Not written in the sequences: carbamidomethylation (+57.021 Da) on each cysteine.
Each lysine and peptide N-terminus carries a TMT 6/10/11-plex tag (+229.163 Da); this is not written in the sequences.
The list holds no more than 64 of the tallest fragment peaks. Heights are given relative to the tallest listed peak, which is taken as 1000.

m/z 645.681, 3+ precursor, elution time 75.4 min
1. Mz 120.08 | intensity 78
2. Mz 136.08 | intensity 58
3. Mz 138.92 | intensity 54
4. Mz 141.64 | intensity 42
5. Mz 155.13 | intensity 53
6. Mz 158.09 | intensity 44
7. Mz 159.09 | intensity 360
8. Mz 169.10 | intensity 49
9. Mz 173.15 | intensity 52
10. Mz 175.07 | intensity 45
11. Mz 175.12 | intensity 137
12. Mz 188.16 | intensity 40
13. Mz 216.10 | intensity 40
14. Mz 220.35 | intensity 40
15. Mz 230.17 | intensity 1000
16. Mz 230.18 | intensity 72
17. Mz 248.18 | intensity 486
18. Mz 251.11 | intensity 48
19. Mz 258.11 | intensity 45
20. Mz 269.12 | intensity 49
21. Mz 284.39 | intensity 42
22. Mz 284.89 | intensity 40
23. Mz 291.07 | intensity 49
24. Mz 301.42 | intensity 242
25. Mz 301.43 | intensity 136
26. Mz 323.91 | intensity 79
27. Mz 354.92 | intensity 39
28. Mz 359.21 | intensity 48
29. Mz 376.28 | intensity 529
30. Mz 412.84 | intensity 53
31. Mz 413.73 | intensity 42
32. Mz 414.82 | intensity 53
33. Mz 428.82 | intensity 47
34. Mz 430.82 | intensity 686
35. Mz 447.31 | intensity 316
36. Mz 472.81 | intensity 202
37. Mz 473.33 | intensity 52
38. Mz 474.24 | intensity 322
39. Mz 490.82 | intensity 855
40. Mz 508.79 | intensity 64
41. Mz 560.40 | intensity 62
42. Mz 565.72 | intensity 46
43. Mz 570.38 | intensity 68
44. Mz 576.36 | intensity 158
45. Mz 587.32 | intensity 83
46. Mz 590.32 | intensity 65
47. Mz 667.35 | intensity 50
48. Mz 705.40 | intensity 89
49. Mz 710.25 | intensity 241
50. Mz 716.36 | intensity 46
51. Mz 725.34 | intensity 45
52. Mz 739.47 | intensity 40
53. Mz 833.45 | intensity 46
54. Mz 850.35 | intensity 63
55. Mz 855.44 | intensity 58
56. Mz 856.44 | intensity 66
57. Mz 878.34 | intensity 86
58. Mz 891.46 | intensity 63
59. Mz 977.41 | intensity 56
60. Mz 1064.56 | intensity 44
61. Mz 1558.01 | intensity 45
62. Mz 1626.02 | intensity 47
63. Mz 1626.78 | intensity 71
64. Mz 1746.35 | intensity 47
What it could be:
1. EDIERMVQEAEK [98%]
Chemical formula: C76[13C]8H141N19[15N]2O28S | Calculated mass: 1934.0185 Da | Intensity explained: 28% | Organism: Mus musculus | Residues the ladder does not order: R5-V7, A10-E11
Assignments: y1 +K (376.28), y3 +AE (576.36), y4 +E (705.40), y5 +Q (833.45), b1 +E (359.21), b2 +D (474.24), b3 +I (587.32), b4 +E (716.36), b5-NH3 (855.44), cleaved tag (230.17)

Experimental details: Biological source: Mus musculus. Experimental condition: run type: fraction series; material: hippocampus; time: 12 months of age; extract: RIPA-insoluble fraction (8 M urea, 2% SDS); tmt mix: wild type and N40K transgenic; fraction: 28. Digestion: trypsin. MS/MS on Q Exactive HF, fragmentation by HCD.